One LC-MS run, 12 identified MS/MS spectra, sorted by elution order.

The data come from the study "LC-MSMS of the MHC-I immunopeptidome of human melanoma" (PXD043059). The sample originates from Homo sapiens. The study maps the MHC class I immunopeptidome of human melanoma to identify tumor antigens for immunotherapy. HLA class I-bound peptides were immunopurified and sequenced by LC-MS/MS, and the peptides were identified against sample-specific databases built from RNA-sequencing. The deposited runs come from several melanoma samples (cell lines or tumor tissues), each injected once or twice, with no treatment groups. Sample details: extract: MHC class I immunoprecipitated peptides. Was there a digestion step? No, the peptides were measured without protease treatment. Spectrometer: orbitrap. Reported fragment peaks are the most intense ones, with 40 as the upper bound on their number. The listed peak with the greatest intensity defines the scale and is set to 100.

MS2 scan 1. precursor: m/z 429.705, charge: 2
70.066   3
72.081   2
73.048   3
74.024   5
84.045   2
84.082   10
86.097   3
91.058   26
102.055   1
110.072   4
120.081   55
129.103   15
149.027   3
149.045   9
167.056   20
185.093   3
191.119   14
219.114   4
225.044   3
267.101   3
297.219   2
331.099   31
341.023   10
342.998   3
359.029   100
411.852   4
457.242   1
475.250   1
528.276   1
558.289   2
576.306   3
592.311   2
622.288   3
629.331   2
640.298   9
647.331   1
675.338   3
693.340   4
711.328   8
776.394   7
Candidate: FAKTSGTM[Oxidation] (probable)
Fragment matches: y2 267.10, y6 640.30, y7 711.33, b2 219.11, b6 592.31, y1-CH4SO 102.06, y6-H2O 622.29, b7-H2O 675.34, a2 191.12, imm(K-NH3) 84.08, imm(F) 120.08

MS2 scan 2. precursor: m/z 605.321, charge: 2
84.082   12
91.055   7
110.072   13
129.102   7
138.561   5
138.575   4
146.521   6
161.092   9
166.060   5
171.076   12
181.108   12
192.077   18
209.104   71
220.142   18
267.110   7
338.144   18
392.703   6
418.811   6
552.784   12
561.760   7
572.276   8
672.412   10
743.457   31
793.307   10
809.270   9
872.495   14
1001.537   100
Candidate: AHEEANAARKL (probable)
Fragment matches: y6 672.41, y7 743.46, y8 872.50, y9 1001.54, b2 209.10, b3 338.14, a2 181.11, int(HE) 267.11, imm(K-NH3) 84.08, imm(H) 110.07

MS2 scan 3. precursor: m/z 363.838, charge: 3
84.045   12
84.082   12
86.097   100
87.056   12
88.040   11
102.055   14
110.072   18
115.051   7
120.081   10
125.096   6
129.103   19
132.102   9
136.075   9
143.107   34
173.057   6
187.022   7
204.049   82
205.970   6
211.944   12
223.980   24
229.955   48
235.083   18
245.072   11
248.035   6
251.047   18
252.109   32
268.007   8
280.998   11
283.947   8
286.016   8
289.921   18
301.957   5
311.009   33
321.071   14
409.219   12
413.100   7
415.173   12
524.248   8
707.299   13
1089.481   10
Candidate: NHYKGDENI (probable)
Fragment matches: y1 132.10, b2 252.11, b3 415.17, b2-NH3 235.08, a1 87.06, imm(E-H2O) 84.05, imm(K-NH3) 84.08, imm(L/I) 86.10, imm(D) 88.04, imm(E) 102.06, imm(H) 110.07, imm(Y) 136.08

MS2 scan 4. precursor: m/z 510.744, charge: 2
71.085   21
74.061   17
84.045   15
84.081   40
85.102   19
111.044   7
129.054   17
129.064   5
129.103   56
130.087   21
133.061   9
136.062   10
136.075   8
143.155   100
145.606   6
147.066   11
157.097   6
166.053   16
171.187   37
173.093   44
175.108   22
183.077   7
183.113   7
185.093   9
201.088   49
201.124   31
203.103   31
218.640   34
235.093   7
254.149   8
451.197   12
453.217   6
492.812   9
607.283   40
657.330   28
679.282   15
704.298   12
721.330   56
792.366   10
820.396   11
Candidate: EAVNGVREM[Oxidation] (confident)
Fragment matches: y1 166.05, y3 451.20, y5 607.28, y6 721.33, y7 820.40, b2 201.09, y6-CH4SO 657.33, y6-NH3 704.30, b2-H2O 183.08, a2 173.09, imm(E-H2O) 84.05

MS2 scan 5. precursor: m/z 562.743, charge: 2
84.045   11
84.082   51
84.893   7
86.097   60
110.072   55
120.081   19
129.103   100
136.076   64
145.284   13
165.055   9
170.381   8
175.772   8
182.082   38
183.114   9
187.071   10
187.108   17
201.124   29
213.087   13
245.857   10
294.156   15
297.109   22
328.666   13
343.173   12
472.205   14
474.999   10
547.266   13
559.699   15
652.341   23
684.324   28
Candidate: DARFGHGSDY (confident)
Fragment matches: y1 182.08, y2 297.11, b2 187.07, b3 343.17, b5 547.27, b6 684.32, b9++ 472.21, imm(H) 110.07, imm(F) 120.08, imm(Y) 136.08

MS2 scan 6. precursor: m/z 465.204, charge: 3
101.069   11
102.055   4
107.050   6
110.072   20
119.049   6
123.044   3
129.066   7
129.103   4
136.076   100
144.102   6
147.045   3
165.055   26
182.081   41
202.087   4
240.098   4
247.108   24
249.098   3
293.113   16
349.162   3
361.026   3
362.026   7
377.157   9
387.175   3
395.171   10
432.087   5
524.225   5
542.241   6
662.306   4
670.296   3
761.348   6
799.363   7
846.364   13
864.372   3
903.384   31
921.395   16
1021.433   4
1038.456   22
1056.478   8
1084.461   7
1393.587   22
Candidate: EQHFQHGGYQY (confident)
Fragment matches: y1 182.08, b3 395.17, b4 542.24, b5 670.30, b7 864.37, b8 921.40, b9 1084.46, y2-NH3 293.11, b2-H2O 240.10, b3-H2O 377.16, b4-H2O 524.23, b7-H2O 846.36, b8-H2O 903.38, a1 102.06, p 1393.59, imm(H) 110.07, imm(Y) 136.08

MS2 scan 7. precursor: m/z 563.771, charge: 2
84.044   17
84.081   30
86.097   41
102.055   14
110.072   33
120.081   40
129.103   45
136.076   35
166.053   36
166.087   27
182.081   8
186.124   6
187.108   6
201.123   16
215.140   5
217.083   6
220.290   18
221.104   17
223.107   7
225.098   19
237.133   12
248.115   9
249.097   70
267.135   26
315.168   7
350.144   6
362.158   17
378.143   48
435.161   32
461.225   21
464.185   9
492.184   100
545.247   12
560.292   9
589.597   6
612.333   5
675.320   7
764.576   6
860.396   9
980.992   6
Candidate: SHHVVDGQTF (confident)
Fragment matches: y1 166.09, y2 267.14, b2 225.10, b3 362.16, b4 461.23, b5 560.29, b6 675.32, b8 860.40, imm(Q-NH3) 84.04, imm(H) 110.07, imm(F) 120.08

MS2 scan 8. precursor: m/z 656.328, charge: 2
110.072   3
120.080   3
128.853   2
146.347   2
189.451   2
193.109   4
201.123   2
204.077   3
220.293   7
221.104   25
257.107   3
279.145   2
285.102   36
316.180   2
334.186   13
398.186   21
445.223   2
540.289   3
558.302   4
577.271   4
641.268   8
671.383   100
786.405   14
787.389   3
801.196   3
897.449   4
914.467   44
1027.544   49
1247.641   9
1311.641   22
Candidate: M[Oxidation]HIQDPASQRL (probable)
Fragment matches: y6 671.38, y7 786.41, y8 914.47, y9 1027.54, b2 285.10, b3 398.19, b5 641.27, y8-NH3 897.45, b2-CH4SO 221.10, b3-CH4SO 334.19, b5-CH4SO 577.27, a2 257.11, p 1311.64, int(PASQR) 540.29, imm(H) 110.07

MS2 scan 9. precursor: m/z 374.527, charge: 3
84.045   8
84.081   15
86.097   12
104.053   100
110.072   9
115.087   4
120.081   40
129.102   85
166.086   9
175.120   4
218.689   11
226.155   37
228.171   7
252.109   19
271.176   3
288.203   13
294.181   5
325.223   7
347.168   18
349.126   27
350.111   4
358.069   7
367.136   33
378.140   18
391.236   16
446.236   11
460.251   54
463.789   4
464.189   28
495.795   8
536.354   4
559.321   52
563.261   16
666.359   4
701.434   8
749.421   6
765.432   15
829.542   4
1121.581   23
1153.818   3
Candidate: NHDPVVGDRL (probable)
Fragment matches: y2 288.20, y4 460.25, y5 559.32, b2 252.11, b3 367.14, b4 464.19, b5 563.26, y2-NH3 271.18, b3-H2O 349.13, b3-NH3 350.11, imm(L/I) 86.10, imm(H) 110.07

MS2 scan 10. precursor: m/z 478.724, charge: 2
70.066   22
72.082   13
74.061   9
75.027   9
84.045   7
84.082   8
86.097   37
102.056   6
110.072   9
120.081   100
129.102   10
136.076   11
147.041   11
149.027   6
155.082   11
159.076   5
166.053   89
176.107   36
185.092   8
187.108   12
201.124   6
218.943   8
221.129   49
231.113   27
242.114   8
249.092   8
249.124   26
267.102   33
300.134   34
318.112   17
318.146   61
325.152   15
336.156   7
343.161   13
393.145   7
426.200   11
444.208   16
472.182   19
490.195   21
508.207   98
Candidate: FTSLPGSTM[Oxidation] (confident)
Fragment matches: y1 166.05, y2 267.10, y5 508.21, b2 249.12, b3 336.16, y1-CH4SO 102.06, y2-H2O 249.09, y4-H2O 393.15, y5-CH4SO 444.21, y5-H2O 490.20, b2-H2O 231.11, b3-H2O 318.15, a2 221.13, int(PG) 155.08, int(SL) 201.12, int(PGS) 242.11, int(PGST) 343.16, imm(P) 70.07, imm(T) 74.06, imm(L/I) 86.10, imm(F) 120.08

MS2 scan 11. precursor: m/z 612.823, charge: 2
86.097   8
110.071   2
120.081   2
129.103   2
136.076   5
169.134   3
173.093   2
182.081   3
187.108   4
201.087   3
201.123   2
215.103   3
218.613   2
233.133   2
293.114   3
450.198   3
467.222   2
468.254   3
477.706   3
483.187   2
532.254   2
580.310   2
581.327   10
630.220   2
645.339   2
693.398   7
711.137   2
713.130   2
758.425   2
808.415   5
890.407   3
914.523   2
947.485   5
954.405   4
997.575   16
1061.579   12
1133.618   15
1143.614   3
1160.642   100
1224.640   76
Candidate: M[Oxidation]LRDIIREY (confident)
Fragment matches: y1 182.08, y3 467.22, y4 580.31, y5 693.40, y6 808.42, b4 532.25, b5 645.34, b6 758.43, b7 914.52, y2-H2O 293.11, y3-NH3 450.20, y7-NH3 947.49, b4-CH4SO 468.25, a2 233.13, p 1224.64, imm(L/I) 86.10, imm(Y) 136.08

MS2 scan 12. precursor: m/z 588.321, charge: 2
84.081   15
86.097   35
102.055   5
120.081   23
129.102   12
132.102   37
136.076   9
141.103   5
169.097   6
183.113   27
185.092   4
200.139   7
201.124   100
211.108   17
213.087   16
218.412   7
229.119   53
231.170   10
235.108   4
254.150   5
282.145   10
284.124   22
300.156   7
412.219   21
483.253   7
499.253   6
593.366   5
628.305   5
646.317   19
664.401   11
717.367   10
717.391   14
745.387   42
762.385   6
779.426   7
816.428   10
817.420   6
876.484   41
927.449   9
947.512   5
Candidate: EVAPDAKSFVL (confident)
Fragment matches: y1 132.10, y2 231.17, y5 593.37, y6 664.40, y7 779.43, y8 876.48, y9 947.51, b2 229.12, b3 300.16, b2-H2O 211.11, b3-H2O 282.15, b9-H2O 927.45, a1 102.06, a2 201.12, int(AP-CO) 141.10, int(AP) 169.10, int(PD-CO) 185.09, int(AK) 200.14, int(PD) 213.09, int(SF) 235.11, int(APD) 284.12, int(PDAK) 412.22, int(PDAKS) 499.25, int(PDAKSF) 646.32, imm(K-NH3) 84.08, imm(L/I) 86.10, imm(F) 120.08